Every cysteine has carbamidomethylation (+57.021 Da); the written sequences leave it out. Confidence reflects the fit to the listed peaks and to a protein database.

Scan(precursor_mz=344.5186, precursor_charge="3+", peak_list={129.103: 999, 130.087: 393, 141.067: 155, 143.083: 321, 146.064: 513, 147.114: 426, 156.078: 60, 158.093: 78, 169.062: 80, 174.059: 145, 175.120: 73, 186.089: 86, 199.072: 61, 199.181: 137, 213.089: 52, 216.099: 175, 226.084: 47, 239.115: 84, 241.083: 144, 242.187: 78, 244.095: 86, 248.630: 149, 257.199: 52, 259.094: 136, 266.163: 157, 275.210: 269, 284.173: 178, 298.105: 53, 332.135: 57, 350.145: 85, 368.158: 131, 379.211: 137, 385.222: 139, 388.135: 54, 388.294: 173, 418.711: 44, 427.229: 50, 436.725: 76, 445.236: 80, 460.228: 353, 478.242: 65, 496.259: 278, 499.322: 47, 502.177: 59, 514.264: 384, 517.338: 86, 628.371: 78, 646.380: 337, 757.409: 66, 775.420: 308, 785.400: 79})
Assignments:
m/z 147.114: y1
m/z 275.210: y2
m/z 388.294: y3
m/z 517.338: y4
m/z 646.380: y5
m/z 775.420: y6
m/z 445.236: y7^2+
m/z 143.083: b2
m/z 129.103: y1-H2O
m/z 130.087: y1-NH3
m/z 257.199: y2-H2O
m/z 499.322: y4-H2O
m/z 628.371: y5-H2O
m/z 757.409: y6-H2O
m/z 379.211: y6-H2O^2+
m/z 436.725: y7-NH3^2+
m/z 239.115: b3-H2O
m/z 368.158: b4-H2O
m/z 388.135: int EEE
Candidate peptides:
- AANEEELKK - confident
PTMs: none
Elemental formula: C43H74N12O17
Monoisotopic mass: 1030.5295 Da
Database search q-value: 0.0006
Protein match: 26S proteasome non-ATPase regulatory subunit 6 homolog (RPN7, Q93Y35)
Location: 73-81
Observed mass: 1030.534 Da
Residues whose order the peaks leave open: none

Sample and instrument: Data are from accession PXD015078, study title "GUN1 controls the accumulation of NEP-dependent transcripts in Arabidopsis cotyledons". Origin (species): Arabidopsis thaliana. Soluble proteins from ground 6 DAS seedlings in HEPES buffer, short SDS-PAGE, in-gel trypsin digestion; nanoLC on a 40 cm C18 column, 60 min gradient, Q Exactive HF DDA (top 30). The proteins were cleaved with trypsin.